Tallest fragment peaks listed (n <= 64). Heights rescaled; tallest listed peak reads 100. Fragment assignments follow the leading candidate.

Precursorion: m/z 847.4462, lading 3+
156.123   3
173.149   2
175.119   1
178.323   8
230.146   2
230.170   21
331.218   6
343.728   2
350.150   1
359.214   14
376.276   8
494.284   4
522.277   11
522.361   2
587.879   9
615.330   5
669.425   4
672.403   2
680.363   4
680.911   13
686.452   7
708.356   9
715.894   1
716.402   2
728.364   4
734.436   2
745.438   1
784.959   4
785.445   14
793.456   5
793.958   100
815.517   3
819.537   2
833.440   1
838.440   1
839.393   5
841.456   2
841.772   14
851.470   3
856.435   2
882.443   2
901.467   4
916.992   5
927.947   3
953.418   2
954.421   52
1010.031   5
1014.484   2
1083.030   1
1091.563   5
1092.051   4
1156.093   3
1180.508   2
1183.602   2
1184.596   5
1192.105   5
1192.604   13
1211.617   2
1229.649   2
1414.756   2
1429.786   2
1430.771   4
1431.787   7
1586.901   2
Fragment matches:
| m/z | ion |
|---|---|
| 376.276 | y1+ |
| 686.452 | y4+ |
| 343.728 | y4++ |
| 522.361 | y5++ |
| 587.879 | y6++ |
| 680.911 | y8++ |
| 745.438 | y9++ |
| 1586.901 | y10+ |
| 793.958 | y10++ |
| 851.470 | y11++ |
| 916.992 | y12++ |
| 1010.031 | y13++ |
| 1091.563 | y14++ |
| 359.214 | b1+ |
| 522.277 | b2+ |
| 708.356 | b3+ |
| 839.393 | b4+ |
| 954.421 | b5+ |
| 1180.508 | b7+ |
| 927.947 | b11++ |
| 1083.030 | b14++ |
| 669.425 | y4-NH3+ |
| 672.403 | y8-NH3++ |
| 784.959 | y10-H2O++ |
| 785.445 | y10-NH3++ |
| 331.218 | a1+ |
| 494.284 | a2+ |
| 680.363 | a3+ |
| 841.772 | precursor-NH3+++ |
| 350.150 | int(YW) |
| 901.467 | int(PEGEMK(tmt)) |
| 230.170 | cleaved tag |
Candidates:
1. (tmt)-EYWMDPEGEMK(tmt)PGRK(tmt): 99%
PTMs: a TMT 6/10/11-plex tag on the N-terminus, a TMT 6/10/11-plex tag on K11 and a TMT 6/10/11-plex tag on K15; Elemental formula: C105[13C]12H181N24[15N]3O31S2; Matched intensity: 77%; Observed mass: 2539.317 Da

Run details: This one is from Homo sapiens. Experimental condition: material: cultured cells. The enzyme used for digestion was trypsin. MS instrument: Orbitrap Fusion Lumos | fragmentation: HCD.